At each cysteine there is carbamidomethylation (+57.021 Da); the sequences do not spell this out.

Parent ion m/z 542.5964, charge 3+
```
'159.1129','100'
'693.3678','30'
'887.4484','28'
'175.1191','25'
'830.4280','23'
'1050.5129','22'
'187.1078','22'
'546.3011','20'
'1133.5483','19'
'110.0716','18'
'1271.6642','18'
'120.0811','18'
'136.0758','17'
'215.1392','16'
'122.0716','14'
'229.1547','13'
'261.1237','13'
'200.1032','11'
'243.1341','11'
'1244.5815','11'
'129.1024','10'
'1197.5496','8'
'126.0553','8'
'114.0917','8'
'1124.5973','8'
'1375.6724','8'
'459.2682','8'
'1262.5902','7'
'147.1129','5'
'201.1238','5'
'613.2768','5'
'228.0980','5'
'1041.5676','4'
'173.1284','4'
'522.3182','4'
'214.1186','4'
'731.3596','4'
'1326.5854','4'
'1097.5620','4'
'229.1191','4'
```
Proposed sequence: SVLEM(ox)YGHFSGINR - 99%
Elemental formula: C71H108N20O22S | Calculated monoisotopic mass: 1624.7668 Da | Share of listed intensity explained: 71% | Cleavages seen: 10 of 13 | Precursor neutral mass: 1624.767 Da | Order taken from the database: S1-V2, G11-N13
Labelled peaks:
y1 +R: 175.1191
y4 +GIN: 459.2682
y5 +S: 546.3011
y6 +F: 693.3678
y7 +H: 830.4280
y8 +G: 887.4484
y9 +Y: 1050.5129
y10 +M(ox): 1197.5496
y11 +E: 1326.5854
b2 +SV: 187.1078
y10-CH4SO: 1133.5483
y11-CH4SO: 1262.5902
y12-CH4SO: 1375.6724
a2: 159.1129
int LE-CO: 215.1392
int LE: 243.1341
imm H: 110.0716
imm F: 120.0811
imm Y: 136.0758

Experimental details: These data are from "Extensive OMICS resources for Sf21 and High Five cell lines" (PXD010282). The study's record names Spodoptera frugiperda and Trichoplusia ni. Sample details: strain: Sf21; material: cells; extract: tryptic peptides, high pH reversed-phase prefractionated; method: MaxQuant Andromeda peak list, HCD FTMS. Protein cleavage by trypsin. Note that fragments of known charge are reported as if singly charged.